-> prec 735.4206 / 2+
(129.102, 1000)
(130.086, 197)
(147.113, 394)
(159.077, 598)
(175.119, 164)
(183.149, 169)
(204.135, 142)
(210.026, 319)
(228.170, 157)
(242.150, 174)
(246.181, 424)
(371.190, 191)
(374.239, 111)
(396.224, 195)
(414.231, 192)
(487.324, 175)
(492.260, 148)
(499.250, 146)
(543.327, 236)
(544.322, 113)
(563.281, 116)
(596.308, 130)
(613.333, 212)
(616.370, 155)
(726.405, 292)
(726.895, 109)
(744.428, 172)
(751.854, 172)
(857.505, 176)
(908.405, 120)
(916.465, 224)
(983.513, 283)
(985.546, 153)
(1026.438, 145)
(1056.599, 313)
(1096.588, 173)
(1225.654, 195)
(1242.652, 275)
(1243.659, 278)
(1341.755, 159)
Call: KVE(+57.02)AQLQELQVK
P(correct): 90%
Other candidates: none
Formula: C64H112N18O21; Monoisotopic mass: 1468.8249 Da; Error: +1.2 ppm; Explained intensity: 72%; Bonds covered: 11 of 11; Order taken from the database: none
Fragment annotation:
y1-H2O: 129.102
y1-NH3: 130.086
y1: 147.113
b2: 228.170
int(QL): 242.150
y2: 246.181
int(LQE): 371.190
y3: 374.239
b3-H2O: 396.224
b3: 414.231
y4: 487.324
b8++: 492.260
int(E(+57.02)AQL): 499.250
b5-NH3: 596.308
b5: 613.333
y5: 616.370
b6: 726.405
parent-NH3++: 726.895
y6: 744.428
y7: 857.505
b8: 983.513
y8: 985.546
y9: 1056.599
b9: 1096.588
y10-NH3: 1225.654
y10: 1242.652
y10 isotope: 1243.659
y11: 1341.755

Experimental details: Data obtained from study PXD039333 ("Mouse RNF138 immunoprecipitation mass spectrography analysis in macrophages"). Sample details: organism: Mus musculus; strain: RAW264.7; material: macrophage cells; extract: co-immunoprecipitate, in-gel tryptic digest. Protease for the digest: trypsin. Instrument and fragmentation method: Q Exactive HF, HCD.